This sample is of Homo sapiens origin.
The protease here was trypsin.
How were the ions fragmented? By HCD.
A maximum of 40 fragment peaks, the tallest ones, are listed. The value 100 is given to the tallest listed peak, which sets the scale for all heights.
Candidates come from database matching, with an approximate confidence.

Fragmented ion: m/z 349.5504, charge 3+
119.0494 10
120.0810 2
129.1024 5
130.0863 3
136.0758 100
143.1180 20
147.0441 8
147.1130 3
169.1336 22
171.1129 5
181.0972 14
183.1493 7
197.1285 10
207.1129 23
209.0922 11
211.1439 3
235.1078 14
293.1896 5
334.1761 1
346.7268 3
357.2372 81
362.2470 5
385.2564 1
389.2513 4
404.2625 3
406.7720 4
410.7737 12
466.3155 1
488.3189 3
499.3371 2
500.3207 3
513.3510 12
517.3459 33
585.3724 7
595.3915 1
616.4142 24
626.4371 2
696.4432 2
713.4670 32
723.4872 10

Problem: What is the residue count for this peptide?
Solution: Peptide length = 9 residues.

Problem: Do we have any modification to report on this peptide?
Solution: None.

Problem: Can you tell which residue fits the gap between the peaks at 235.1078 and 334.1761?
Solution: The match is valine (V): gap 99.0683, residue mass 99.0684.

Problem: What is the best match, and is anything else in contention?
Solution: YAVPVLRTK (0.99)

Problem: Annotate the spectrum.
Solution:
129.10,y1-18
130.09,y1-17
136.08,Imm-Y
143.12,int(AV-28)
147.11,y1
169.13,int(VP-28)
171.11,int(AV)
197.13,int(VP)
207.11,a2
235.11,b2
334.18,b3
357.24,y6^2
404.26,y3
406.77,y7^2
466.32,int(PVLR)
499.34,y4-18
500.32,y4-17
517.35,y4
616.41,y5
696.44,y6-17
713.47,y6

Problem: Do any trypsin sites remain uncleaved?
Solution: After R7; 1 in total.

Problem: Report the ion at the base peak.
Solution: The peak at m/z 136.0758 is assigned to Imm-Y, which represents the immonium ion of tyrosine.